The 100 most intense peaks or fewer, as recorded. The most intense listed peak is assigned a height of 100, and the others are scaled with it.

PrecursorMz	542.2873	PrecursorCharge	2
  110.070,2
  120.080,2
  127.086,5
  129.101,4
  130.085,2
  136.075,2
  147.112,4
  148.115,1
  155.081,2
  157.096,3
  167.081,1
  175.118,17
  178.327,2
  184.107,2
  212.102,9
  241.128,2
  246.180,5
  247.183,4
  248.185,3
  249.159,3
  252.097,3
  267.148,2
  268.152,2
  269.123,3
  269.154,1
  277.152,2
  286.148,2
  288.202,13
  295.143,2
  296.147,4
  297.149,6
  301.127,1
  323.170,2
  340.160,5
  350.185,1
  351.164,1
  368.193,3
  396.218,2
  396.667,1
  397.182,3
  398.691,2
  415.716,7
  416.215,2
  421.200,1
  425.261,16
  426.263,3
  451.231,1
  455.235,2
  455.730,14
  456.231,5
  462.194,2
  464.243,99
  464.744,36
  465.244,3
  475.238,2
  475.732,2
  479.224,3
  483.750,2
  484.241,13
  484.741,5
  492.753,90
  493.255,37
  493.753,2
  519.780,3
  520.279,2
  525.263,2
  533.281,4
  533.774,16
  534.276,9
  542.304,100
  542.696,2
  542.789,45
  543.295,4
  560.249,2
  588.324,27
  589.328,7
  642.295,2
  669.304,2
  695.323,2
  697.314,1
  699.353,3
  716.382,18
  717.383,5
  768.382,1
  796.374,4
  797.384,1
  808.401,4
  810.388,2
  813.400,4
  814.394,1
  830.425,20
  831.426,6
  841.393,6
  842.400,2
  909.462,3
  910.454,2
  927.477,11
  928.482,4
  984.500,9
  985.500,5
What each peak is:
175.118,y_1
288.202,y_2
425.261,y_3
588.324,y_4
716.382,y_5
830.425,y_6
415.716,y_6++
927.477,y_7
464.243,y_7++
984.500,y_8
492.753,y_8++
157.096,b_2
368.193,b_4
796.374,b_7
398.691,b_7++
909.462,b_8
455.235,b_8++
699.353,y_5-NH3
813.400,y_6-NH3
910.454,y_7-NH3
455.730,y_7-NH3++
484.241,y_8-NH3++
350.185,b_4-H2O
351.164,b_4-NH3
479.224,b_5-NH3
129.101,a_2
768.382,a_7
533.281,precursor-H2O++
533.774,precursor-NH3++
127.086,internal GP-CO
155.081,internal GP
184.107,internal PN-CO
212.102,internal PN
269.123,internal GPN
301.127,internal YH
340.160,internal PNQ
397.182,internal GPNQ
110.070,Imm-H
136.075,Imm-Y
416.215,y_6++ iso1
426.263,y_3 iso1
456.231,y_7-NH3++ iso1
464.744,y_7++ iso1
465.244,y_7++ iso2
484.741,y_8-NH3++ iso1
493.255,y_8++ iso1
493.753,y_8++ iso2
534.276,precursor-NH3++ iso1
589.328,y_4 iso1
717.383,y_5 iso1
797.384,b_7 iso1
831.426,y_6 iso1
928.482,y_7 iso1
985.500,y_8 iso1
Best hit: VGPNQYHIR [0.99]
Elemental formula: C48H74N16O13
Matched intensity: 70%
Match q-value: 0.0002
Residues whose order the peaks leave open: none

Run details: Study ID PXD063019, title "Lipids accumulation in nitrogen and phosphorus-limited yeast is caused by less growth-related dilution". The study's record names Yarrowia lipolytica and Rhodotorula toruloides. The sample: strain: IFO0880; material: cells; method: label-free data-dependent acquisition, Orbitrap Fusion Lumos. The peptides result from digestion with trypsin. The experiment used HCD for fragmentation.